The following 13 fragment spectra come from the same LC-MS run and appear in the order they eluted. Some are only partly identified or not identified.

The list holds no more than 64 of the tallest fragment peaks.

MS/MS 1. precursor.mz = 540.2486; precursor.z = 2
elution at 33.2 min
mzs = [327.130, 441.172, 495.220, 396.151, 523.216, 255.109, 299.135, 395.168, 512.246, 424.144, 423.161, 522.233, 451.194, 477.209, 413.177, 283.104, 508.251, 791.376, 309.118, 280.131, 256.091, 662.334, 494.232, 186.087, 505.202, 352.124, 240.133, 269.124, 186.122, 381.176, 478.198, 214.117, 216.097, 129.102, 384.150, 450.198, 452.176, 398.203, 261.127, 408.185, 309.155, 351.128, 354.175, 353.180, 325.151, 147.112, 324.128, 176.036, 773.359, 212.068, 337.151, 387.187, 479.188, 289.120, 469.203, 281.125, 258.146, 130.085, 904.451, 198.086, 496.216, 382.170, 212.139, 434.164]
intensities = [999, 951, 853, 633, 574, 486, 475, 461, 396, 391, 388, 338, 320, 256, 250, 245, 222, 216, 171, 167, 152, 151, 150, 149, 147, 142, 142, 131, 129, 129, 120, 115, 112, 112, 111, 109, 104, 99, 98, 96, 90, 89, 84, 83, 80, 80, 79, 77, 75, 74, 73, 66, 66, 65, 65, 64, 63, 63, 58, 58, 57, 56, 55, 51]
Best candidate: (+27.99)-M(+15.99)IEEEKEK
Confidence: possible
Explained peaks: y1-H2O (129.10); y1-NH3 (130.09); y1 (147.11); b1 (176.04); y2-H2O (258.15); a2 (261.13); b2 (289.12); y6-H2O++ (387.19); prec-CH4SO++ (508.25); y5 (662.33); y6-H2O (773.36); y6 (791.38); y7 (904.45)

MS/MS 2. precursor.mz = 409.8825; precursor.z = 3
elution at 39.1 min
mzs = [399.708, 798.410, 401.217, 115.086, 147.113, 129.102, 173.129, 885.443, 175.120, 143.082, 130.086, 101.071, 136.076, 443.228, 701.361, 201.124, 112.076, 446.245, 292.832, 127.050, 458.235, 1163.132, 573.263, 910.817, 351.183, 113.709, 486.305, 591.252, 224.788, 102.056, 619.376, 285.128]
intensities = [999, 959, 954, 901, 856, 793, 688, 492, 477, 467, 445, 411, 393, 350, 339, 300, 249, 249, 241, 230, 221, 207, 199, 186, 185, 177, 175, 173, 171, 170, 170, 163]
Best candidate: AASLSPKD(+57.02)PER
Confidence: possible
Also possible: AASLSPKDPE(+57.02)R - unlikely; AASLSPK(+57.02)DPER - unlikely
Localization is not certain.
Explained peaks, taking the likeliest candidate: imm(E) (102.06); a2 (115.09); b2 (143.08); internal SL-CO (173.13); y1 (175.12); internal SL (201.12); y5++ (351.18); y6++ (399.71); y3 (401.22); y7++ (443.23); y4 (573.26); y5 (701.36); y6 (798.41); y7 (885.44)

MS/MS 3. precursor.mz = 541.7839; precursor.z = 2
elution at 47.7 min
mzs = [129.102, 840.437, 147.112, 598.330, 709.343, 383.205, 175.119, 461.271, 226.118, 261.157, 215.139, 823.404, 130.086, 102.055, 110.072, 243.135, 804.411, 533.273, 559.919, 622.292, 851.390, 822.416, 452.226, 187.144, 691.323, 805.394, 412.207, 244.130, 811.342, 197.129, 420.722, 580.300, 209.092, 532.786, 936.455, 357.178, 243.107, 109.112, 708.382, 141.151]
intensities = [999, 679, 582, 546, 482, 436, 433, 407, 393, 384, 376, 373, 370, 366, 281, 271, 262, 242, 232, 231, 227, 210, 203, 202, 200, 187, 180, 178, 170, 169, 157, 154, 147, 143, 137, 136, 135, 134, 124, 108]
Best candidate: (+27.99)-TINQHSLNK
Confidence: possible
Also possible: T(+27.99)INQHSLNK - unlikely
Localization is not certain.
Explained peaks, taking the likeliest candidate: a1 (102.06); imm(H) (110.07); y1-H2O (129.10); y1-NH3 (130.09); y1 (147.11); a2 (215.14); internal NQ (243.11); b2 (243.14); y2-NH3 (244.13); y2 (261.16); b3 (357.18); y7-NH3++ (412.21); y7++ (420.72); internal HSLN (452.23); y4 (461.27); prec-H2O++ (532.79); prec-NH3++ (533.27); y5 (598.33); b5 (622.29); b6-H2O (691.32); y6-H2O (708.38); b7-H2O (804.41); b7-NH3 (805.39); b7 (822.42); y7-NH3 (823.40); y7 (840.44); b8 (936.46)

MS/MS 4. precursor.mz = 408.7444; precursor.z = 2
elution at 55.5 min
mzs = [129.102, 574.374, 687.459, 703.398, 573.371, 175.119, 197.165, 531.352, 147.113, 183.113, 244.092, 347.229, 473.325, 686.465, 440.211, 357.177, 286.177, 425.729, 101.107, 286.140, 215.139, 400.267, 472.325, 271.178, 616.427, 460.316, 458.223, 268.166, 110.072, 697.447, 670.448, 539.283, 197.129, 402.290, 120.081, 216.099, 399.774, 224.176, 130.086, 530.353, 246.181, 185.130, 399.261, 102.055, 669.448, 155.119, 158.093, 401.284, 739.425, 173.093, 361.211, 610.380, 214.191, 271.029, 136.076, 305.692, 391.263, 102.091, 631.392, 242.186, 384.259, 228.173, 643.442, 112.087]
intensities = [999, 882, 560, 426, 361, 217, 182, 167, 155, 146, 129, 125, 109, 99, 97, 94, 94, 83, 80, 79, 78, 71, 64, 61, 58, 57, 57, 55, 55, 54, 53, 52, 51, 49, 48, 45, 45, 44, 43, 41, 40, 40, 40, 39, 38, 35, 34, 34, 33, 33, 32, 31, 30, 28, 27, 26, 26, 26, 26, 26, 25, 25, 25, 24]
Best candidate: ID(+57.02)AITVK
Confidence: probable
Explained peaks: imm(K) (101.11); y1-H2O (129.10); y1-NH3 (130.09); y1 (147.11); y2 (246.18); b2 (286.14); y3 (347.23); b3 (357.18); y4 (460.32); y5 (531.35); y6 (703.40)

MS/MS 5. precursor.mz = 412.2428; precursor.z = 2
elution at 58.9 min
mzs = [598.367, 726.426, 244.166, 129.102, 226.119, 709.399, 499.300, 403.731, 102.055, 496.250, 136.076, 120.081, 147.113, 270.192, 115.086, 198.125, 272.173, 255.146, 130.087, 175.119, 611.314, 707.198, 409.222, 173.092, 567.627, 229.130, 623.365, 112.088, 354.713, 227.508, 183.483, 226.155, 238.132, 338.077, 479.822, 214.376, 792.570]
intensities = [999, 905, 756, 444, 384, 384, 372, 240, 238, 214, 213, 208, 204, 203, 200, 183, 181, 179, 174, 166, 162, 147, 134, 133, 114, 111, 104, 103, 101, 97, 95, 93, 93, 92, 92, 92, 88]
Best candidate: PQVNLPR
Confidence: confident
Explained peaks: imm(R-NH3) (112.09); y1 (175.12); a2 (198.13); b2 (226.12); y2-NH3 (255.15); y2 (272.17); prec-NH3++ (403.73); y4 (499.30); y5 (598.37); y6-NH3 (709.40); y6 (726.43)

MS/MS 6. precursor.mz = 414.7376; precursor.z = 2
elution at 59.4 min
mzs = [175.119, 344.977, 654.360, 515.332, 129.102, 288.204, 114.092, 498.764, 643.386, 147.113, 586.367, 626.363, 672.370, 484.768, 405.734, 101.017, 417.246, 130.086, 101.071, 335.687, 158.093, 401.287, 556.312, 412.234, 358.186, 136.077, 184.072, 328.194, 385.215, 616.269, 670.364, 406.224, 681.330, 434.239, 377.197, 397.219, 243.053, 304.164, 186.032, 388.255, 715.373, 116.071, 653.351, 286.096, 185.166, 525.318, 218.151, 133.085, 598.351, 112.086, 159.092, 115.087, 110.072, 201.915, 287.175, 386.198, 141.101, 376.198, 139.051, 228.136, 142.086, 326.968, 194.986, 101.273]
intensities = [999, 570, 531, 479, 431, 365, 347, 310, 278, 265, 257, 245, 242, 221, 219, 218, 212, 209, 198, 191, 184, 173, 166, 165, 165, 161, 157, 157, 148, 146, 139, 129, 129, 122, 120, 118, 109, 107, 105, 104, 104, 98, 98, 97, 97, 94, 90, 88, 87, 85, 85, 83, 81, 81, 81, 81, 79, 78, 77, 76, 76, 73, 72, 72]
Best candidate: no confident match

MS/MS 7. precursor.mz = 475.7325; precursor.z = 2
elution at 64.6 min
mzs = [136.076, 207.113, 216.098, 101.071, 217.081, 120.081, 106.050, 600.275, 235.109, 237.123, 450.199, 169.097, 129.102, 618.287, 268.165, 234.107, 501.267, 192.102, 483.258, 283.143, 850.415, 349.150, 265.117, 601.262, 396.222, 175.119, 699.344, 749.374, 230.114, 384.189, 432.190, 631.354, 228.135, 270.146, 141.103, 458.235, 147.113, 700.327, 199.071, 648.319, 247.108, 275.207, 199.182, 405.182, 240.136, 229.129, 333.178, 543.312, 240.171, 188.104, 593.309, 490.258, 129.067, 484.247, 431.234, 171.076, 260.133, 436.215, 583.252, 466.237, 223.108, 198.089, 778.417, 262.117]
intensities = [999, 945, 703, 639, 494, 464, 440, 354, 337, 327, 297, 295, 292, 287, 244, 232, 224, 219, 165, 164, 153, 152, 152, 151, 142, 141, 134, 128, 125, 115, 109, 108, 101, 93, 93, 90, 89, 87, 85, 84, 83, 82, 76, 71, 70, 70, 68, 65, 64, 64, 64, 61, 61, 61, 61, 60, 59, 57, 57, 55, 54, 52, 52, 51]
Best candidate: SFNTPAVQS
Confidence: confident
Explained peaks: imm(Q) (101.07); y1 (106.05); imm(F) (120.08); internal PA-CO (141.10); internal PA (169.10); a2 (207.11); y2-H2O (216.10); y2-NH3 (217.08); internal VQ (228.14); y2 (234.11); b2 (235.11); internal FN (262.12); internal PAV (268.17); internal TPA (270.15); y3 (333.18); b3 (349.15); internal NTPA (384.19); internal PAVQ (396.22); b4-H2O (432.19); b4 (450.20); y5-H2O (483.26); y5-NH3 (484.25); y5 (501.27); b6-H2O (600.28); b6-NH3 (601.26); b6 (618.29); b7-H2O (699.34); b7-NH3 (700.33)

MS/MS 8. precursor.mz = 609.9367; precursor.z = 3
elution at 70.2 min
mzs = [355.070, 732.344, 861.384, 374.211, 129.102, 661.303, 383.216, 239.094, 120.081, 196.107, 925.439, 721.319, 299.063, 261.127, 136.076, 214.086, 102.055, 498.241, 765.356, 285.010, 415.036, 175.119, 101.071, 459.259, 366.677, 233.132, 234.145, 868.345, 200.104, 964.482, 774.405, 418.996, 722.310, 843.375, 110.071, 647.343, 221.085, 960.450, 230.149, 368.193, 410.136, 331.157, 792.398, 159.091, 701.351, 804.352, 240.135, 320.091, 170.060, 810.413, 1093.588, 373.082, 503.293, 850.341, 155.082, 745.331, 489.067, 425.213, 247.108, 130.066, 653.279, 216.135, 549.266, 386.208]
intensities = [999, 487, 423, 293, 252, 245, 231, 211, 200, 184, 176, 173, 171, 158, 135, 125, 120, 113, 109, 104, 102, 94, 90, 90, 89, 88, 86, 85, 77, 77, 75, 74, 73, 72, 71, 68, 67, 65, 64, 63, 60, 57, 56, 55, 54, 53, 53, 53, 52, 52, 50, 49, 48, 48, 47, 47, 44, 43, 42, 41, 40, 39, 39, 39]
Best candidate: (+27.99)-TKQYGDM(+15.99)VEAYDHAR
Confidence: probable
Explained peaks: imm(Q) (101.07); a1 (102.06); imm(H) (110.07); imm(Y) (136.08); y1 (175.12); a2 (230.15); b2-H2O (240.14); internal GDM(+15.99) (320.09); y5++ (331.16); y6++ (366.68); b3-H2O (368.19); y3 (383.22); b3 (386.21); y4 (498.24); b4 (549.27); y5 (661.30); b6 (721.32); y6 (732.34); b7-CH4SO (804.35); y7-H2O (843.38); b7-H2O (850.34); y7 (861.38); b7 (868.35); y8 (960.45)

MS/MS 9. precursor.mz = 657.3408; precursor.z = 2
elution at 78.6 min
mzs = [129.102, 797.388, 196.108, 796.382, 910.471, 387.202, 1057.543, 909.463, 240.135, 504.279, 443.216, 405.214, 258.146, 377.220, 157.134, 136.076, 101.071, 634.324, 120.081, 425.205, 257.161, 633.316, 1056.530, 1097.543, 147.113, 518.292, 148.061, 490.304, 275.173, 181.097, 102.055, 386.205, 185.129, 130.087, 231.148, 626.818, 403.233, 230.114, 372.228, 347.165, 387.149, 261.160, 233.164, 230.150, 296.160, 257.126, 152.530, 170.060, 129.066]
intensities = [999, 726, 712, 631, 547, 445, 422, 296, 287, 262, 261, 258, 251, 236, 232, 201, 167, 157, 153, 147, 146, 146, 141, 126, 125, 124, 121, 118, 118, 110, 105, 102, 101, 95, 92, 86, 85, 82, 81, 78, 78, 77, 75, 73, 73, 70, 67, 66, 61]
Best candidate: (+27.99)-TKFIYETQQK
Confidence: probable
Explained peaks: imm(Q) (101.07); a1 (102.06); imm(F) (120.08); y1-H2O (129.10); y1-NH3 (130.09); imm(Y) (136.08); y1 (147.11); internal TQ (230.11); a2 (230.15); internal FI-CO (233.16); b2-H2O (240.14); internal QQ (257.13); y2-H2O (257.16); b2 (258.15); internal FI (261.16); y2 (275.17); a3 (377.22); y3-NH3 (386.21); b3-H2O (387.20); y3 (403.23); b3 (405.21); a4 (490.30); y4 (504.28); b4 (518.29); y5 (633.32); y6 (796.38); y7 (909.46); y8 (1056.53)

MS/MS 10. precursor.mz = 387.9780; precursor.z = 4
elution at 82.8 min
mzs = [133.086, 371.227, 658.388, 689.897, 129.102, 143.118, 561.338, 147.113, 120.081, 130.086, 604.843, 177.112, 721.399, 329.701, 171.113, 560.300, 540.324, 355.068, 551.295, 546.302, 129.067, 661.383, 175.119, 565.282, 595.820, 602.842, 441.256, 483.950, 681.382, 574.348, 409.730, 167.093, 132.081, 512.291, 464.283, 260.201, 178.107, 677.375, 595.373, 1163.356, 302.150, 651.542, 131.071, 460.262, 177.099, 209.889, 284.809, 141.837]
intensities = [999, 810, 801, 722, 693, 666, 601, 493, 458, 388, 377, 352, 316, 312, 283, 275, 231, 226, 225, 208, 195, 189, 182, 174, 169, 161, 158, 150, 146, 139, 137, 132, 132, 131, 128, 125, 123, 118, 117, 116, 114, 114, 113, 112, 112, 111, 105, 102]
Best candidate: VAGIEHVK(+57.02)PPGFIK
Confidence: possible
Also possible: VAGIEH(+57.02)VKPPGFIK - unlikely
Localization is not certain.
Explained peaks, taking the likeliest candidate: imm(F) (120.08); internal AG (129.07); y1-H2O (129.10); y1-NH3 (130.09); a2 (143.12); y1 (147.11); b2 (171.11); y2 (260.20); internal PGF (302.15); y6++ (329.70); y11+++ (441.26); y12+++ (460.26); y4 (464.28); y13+++ (483.95); y9++ (540.32); internal EHVK(+57.02) (551.30); y5 (561.34); y10++ (604.84); y6 (658.39); y11++ (661.38); y12-NH3++ (681.38); y12++ (689.90)

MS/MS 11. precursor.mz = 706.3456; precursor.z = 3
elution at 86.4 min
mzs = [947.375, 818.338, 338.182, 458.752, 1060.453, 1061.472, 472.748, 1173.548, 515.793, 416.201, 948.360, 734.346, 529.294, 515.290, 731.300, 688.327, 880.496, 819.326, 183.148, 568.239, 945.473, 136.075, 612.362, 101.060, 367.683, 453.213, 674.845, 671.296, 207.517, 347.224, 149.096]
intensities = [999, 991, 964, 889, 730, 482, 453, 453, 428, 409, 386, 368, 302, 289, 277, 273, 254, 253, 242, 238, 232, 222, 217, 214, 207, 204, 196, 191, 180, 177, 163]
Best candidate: (+57.02)-KGTM(+15.99)KDPIIIESYDDYR
Confidence: possible
Also possible: K(+57.02)GTM(+15.99)KDPIIIESYDDYR - unlikely; KGTM(+15.99)K(+57.02)DPIIIESYDDYR - unlikely
Localization is not certain.
Explained peaks, taking the likeliest candidate: imm(Y) (136.08); y2 (338.18); b6++ (367.68); b7++ (416.20); y3 (453.21); b8++ (472.75); b9++ (529.29); y4 (568.24); y5 (731.30); b6 (734.35); y6 (818.34); b8-CH4SO (880.50); y7 (947.38); y8 (1060.45); y9 (1173.55)

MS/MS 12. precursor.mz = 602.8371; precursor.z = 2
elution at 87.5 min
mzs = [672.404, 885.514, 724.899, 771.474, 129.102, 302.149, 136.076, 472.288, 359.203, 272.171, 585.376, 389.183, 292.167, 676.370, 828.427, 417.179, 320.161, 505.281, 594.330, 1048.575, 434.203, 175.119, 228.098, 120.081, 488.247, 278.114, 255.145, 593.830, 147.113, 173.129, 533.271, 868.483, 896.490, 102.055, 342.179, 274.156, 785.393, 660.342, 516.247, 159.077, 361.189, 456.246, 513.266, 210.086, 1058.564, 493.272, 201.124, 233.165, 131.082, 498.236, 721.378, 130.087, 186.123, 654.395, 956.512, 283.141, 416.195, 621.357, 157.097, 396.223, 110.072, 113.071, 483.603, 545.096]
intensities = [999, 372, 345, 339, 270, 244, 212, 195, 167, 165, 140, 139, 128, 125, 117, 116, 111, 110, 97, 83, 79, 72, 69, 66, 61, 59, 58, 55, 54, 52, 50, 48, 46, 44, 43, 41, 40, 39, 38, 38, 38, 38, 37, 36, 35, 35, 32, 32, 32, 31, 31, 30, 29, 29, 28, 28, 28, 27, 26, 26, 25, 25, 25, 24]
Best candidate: (+27.99)-KYNVSIISPR
Confidence: likely
Also possible: K(+27.99)YNVSIISPR - unlikely
Localization is not certain.
Explained peaks, taking the likeliest candidate: a1 (129.10); imm(Y) (136.08); b1 (157.10); internal SI-CO (173.13); y1 (175.12); internal SI (201.12); y2-NH3 (255.15); y2 (272.17); internal YN (278.11); a2 (292.17); b2-H2O (302.15); b2 (320.16); y3-NH3 (342.18); y3 (359.20); b3-H2O (416.20); b3-NH3 (417.18); b3 (434.20); y4 (472.29); b4-NH3 (516.25); b4 (533.27); y5 (585.38); prec-H2O++ (593.83); prec-NH3++ (594.33); y6-H2O (654.40); y6 (672.40); y7 (771.47); y8-NH3 (868.48); y8 (885.51); y9 (1048.58)

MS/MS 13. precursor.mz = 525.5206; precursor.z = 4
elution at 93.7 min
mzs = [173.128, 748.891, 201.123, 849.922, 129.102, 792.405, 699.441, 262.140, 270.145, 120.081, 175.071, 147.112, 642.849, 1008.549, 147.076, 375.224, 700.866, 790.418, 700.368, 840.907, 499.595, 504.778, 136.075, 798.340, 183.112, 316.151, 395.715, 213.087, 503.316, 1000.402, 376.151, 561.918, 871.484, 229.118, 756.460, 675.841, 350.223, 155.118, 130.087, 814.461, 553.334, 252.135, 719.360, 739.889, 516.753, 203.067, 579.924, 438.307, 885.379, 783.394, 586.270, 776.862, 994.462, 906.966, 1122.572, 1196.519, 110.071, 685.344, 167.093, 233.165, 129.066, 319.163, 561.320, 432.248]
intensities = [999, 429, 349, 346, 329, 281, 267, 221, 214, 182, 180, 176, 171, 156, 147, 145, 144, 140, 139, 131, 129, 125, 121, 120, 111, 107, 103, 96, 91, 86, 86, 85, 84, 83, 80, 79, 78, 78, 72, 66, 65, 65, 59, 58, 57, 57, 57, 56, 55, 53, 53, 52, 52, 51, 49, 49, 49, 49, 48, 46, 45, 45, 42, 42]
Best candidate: LSSLDSPDYLH(+57.02)DPVKIDK
Confidence: possible
Also possible: LSSLDSPDYLHD(+57.02)PVKIDK - unlikely
Localization is not certain.
Explained peaks, taking the likeliest candidate: imm(H) (110.07); y1-H2O (129.10); y1-NH3 (130.09); imm(Y) (136.08); internal SS-CO (147.08); y1 (147.11); a2 (173.13); internal SS (175.07); b2-H2O (183.11); b2 (201.12); internal DS (203.07); internal PD (213.09); internal LD (229.12); y2 (262.14); b3-H2O (270.15); internal SLD (316.15); y6++ (350.22); y3 (375.22); internal PDY (376.15); internal PVKI (438.31); y12+++ (499.60); y4 (503.32); y8++ (504.78); internal PVKID (553.33); y9++ (561.32); y10++ (642.85); y6 (699.44); y11++ (700.37); y11++ isotope (700.87); y12-H2O++ (739.89); y12++ (748.89); y13-H2O++ (783.39); y13++ (792.41); internal PDYLH(+57.02)D (798.34); y7 (814.46); y14-H2O++ (840.91); y14++ (849.92); y8 (1008.55)

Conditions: The sample derives from Saccharomyces cerevisiae. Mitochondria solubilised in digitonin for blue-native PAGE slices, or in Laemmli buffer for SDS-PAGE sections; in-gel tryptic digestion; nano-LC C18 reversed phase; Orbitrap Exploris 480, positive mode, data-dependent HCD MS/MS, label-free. Sample conditions: material: mitochondria. The protease here was trypsin. MS instrument: Orbitrap Exploris 480.